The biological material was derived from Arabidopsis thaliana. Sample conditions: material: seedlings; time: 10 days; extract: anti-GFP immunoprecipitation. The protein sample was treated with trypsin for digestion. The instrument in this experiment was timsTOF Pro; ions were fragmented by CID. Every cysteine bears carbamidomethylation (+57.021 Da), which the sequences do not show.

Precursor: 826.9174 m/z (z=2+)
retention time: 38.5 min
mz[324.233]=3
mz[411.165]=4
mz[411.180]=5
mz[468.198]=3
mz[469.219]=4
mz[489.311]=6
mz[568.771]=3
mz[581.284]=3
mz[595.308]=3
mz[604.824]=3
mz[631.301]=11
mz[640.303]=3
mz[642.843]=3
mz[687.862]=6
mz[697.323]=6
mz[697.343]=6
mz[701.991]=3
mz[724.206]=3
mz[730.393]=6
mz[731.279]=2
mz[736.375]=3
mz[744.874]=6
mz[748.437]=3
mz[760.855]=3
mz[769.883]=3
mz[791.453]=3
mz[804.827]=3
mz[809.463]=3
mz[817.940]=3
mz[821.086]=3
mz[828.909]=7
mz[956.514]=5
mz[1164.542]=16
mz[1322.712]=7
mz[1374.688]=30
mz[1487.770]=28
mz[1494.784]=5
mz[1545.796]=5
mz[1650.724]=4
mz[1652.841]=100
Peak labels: 489.311 [y_4]; 956.514 [y_9]; 1494.784 [y_14]; 411.165 [b_4]; 697.323 [b_7]; 1164.542 [b_12]; 631.301 [b_13^2+]; 1374.688 [b_14]; 1487.770 [b_15]; 1652.841 [prec]; 324.233 [PIL internal]
Candidate: ASHDSAKPPGSEPILF (prob. 90%)
Monoisotopic mass: 1651.8206 Da
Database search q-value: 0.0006
Protein: Stromal processing peptidase, chloroplastic (SPP, Q9FIH8)
Termini: one end was not made by the enzyme